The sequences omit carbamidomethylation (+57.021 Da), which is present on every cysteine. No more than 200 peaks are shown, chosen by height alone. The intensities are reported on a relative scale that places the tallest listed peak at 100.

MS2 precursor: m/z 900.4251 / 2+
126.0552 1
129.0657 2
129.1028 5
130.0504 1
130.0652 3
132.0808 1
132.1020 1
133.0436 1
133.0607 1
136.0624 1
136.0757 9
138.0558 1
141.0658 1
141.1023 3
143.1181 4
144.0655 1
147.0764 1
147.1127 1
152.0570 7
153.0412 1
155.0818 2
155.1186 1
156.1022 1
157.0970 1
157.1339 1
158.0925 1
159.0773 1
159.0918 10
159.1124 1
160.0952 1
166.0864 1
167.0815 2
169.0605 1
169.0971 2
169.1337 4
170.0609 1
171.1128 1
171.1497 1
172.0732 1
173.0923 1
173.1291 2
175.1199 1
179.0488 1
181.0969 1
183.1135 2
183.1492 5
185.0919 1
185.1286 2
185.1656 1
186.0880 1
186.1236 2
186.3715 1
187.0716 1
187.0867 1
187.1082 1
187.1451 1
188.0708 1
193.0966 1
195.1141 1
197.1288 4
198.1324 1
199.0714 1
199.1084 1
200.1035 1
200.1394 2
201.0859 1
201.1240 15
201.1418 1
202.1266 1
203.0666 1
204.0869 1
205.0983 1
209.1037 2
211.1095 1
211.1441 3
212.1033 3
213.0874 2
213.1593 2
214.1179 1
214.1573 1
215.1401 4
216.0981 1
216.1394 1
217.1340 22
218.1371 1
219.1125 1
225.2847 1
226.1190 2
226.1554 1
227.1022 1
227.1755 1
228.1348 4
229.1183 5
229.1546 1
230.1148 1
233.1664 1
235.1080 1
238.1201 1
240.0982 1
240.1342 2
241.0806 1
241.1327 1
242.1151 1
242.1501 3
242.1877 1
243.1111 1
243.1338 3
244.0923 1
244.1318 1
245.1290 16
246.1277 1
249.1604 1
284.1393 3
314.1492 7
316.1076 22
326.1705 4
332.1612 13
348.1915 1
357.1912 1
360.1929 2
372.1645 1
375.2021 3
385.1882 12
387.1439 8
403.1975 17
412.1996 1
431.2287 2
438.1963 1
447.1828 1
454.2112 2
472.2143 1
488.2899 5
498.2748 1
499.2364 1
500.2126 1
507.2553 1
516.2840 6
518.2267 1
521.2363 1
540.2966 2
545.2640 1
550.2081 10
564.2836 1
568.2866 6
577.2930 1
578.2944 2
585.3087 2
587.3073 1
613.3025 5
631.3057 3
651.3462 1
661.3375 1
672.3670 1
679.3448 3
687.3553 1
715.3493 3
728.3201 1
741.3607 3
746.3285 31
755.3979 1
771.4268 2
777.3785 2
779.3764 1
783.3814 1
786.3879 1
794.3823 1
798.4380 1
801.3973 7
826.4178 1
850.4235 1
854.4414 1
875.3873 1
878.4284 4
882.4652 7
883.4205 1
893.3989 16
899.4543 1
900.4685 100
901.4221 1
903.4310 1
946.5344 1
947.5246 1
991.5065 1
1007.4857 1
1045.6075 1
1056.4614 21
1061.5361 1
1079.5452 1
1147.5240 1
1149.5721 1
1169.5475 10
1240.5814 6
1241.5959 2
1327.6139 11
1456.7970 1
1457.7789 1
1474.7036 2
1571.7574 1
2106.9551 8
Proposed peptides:
* DIPFSAIYFPVYAHC [near certain]
Modified residues: only the fixed ones
Calculated mass: 1798.8389 Da
Error: -1.8 ppm
Matched intensity: 38%
Source protein: Electrogenic aspartate/glutamate antiporter SLC25A12, mitochondrial (Slc25a12, Q8BH59)
Organism: Mus musculus
Peaks accounted for: [(746.3285, "y6"), (316.1076, "y2"), (1056.4614, "y8"), (403.1975, "int(PFSA)"), (893.3989, "y7"), (201.1240, "a2"), (332.1612, "int(PFS)"), (1327.6139, "y11"), (1169.5475, "y9"), (550.2081, "y4"), (136.0757, "imm Y"), (387.1439, "y3"), (314.1492, "int(PFS-H2O)"), (516.2840, "int(PFSAI)"), (568.2866, "int(PVYAH)"), (1240.5814, "y10"), (229.1183, "b2"), (613.3025, "b6-H2O"), (326.1705, "b3"), (631.3057, "b6"), (679.3448, "int(PFSAIY)"), (360.1929, "int(PVY)"), (431.2287, "int(PVYA)"), (179.0488, "y1"), (372.1645, "int(YAH)"), (348.1915, "int(AIY)"), (133.0436, "imm C(cam)"), (202.1266, "a2 isotope"), (211.1095, "b2-H2O")]

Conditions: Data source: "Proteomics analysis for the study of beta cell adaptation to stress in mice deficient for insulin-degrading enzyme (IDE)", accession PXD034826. Source organism: Mus musculus. Protease for the digest: trypsin. The instrument used was timsTOF. Multiply charged fragments may be listed at their singly charged m/z, since the data were charge-deconvoluted.